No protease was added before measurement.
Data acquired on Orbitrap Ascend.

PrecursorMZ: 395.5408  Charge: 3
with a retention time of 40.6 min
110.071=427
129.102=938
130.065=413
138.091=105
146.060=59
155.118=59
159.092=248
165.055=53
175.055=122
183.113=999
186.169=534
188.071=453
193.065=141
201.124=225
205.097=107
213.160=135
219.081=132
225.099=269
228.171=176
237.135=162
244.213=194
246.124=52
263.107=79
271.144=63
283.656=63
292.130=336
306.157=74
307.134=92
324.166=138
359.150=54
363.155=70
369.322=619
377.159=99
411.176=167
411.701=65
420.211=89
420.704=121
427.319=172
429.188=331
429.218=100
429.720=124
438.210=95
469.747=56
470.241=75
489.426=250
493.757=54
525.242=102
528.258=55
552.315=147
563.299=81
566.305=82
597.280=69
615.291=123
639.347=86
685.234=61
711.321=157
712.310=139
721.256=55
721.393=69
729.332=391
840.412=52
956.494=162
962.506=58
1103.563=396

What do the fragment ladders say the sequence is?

A neutral mass of 1183.601 Da follows from the precursor at m/z 395.5408 with charge 3+.

y series | from C-terminus | start H2O + H+ (19.018):
y1 205.097: +186.079 = W
y2 292.130: +87.033 = S
y3 429.188: +137.058 = H
y4 528.258: +99.070 = V
y5 615.291: +87.033 = S
y6 729.332: +114.041 = N
y8 956.494: +227.162 = maybe K + V; order not shown
MH+ minus the last y ion: 228.11 = maybe D + L/I, or E + V; order not shown

From these steps alone: [gap 228.11][gap 227.162]NSVHSW.

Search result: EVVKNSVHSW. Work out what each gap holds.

Gap 228.11 -> EV (228.111)
Gap 227.162 -> VK (227.163)
The peptide's calculated mass is 1183.599 Da.

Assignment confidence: 99%
Assignments: 205.097: y_1 +W, 292.130: y_2 +S, 429.188: y_3 +H, 528.258: y_4 +V, 615.291: y_5 +S, 729.332: y_6 +N, 429.218: y_7(2+) +K, 956.494: y_8 +V, 411.176: y_3-H2O, 597.280: y_5-H2O, 711.321: y_6-H2O, 712.310: y_6-NH3, 420.211: y_7-H2O(2+), 420.704: y_7-NH3(2+), 469.747: y_8-H2O(2+), 470.241: y_8-NH3(2+), 552.315: b_5-H2O, 639.347: b_6-H2O, 962.506: b_9-H2O, 201.124: a_2, 306.157: internal SVH-H2O, 324.166: internal SVH, 438.210: internal NSVH, 110.071: immonium H, 159.092: immonium W